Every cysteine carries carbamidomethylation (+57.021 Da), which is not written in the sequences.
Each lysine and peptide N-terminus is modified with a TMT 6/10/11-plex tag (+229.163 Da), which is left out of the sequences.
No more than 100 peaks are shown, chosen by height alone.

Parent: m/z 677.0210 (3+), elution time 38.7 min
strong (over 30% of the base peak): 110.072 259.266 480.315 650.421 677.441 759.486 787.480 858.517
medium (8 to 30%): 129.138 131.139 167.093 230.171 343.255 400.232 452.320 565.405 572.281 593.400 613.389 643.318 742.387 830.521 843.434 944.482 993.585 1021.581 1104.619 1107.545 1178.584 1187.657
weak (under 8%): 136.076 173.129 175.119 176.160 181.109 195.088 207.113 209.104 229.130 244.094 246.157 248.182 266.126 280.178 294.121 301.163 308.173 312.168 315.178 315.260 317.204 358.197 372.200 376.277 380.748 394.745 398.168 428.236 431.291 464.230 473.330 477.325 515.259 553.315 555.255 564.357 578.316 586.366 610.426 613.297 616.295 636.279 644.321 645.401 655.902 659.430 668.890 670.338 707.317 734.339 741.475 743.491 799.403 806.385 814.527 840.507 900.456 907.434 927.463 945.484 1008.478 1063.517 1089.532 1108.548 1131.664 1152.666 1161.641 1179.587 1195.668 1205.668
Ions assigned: 175.119 -> y(1)+ | 246.157 -> y(2)+ | 464.230 -> y(4)+ | 636.279 -> y(6)+ | 707.317 -> y(7)+ | 806.385 -> y(8)+ | 907.434 -> y(9)+ | 1008.478 -> y(10)+ | 343.255 -> b(1)+ | 480.315 -> b(2)+ | 593.400 -> b(3)+ | 650.421 -> b(4)+ | 787.480 -> b(5)+ | 858.517 -> b(6)+ | 1021.581 -> b(7)+ | 229.130 -> y(2)-NH3+ | 400.232 -> y(4)-CH4SO+ | 515.259 -> y(5)-CH4SO+ | 572.281 -> y(6)-CH4SO+ | 643.318 -> y(7)-CH4SO+ | 742.387 -> y(8)-CH4SO+ | 843.434 -> y(9)-CH4SO+ | 944.482 -> y(10)-CH4SO+ | 1107.545 -> y(11)-CH4SO+ | 1178.584 -> y(12)-CH4SO+ | 840.507 -> b(6)-H2O+ | 1104.619 -> b(8)-H2O+ | 1205.668 -> b(9)-H2O+ | 315.260 -> a(1)+ | 452.320 -> a(2)+ | 565.405 -> a(3)+ | 759.486 -> a(5)+ | 830.521 -> a(6)+ | 993.585 -> a(7)+ | 167.093 -> GH-CO internal | 181.109 -> HA-CO internal | 195.088 -> GH internal | 209.104 -> HA internal | 244.094 -> AGD internal | 266.126 -> GHA internal | 308.173 -> HIG internal | 110.072 -> immonium H | 136.076 -> immonium Y | 230.171 -> tag ion | 129.138 -> tag reporter | 131.139 -> tag reporter | 644.321 -> y(7)-CH4SO+ iso1 | 945.484 -> y(10)-CH4SO+ iso1 | 1108.548 -> y(11)-CH4SO+ iso1 | 1179.587 -> y(12)-CH4SO+ iso1
Assignment: LHIGHAYTTVAGDAM(+15.99)AR (confidence 99%)
Precursor mass error: -0.1 ppm; Explained intensity: 76%; Bonds covered: 14 of 16; From protein: Methionine--tRNA ligase (metG, P37465); Stretches of unproven order: G12-D13, A14-M15

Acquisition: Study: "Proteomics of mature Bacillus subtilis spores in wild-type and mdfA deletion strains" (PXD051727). Source species: Bacillus subtilis PY79. Experimental condition: strain: PY79; material: mature spores; extract: high pH reversed-phase peptide fraction; fraction: 4. The protease used was trypsin. Data were collected on Orbitrap Fusion.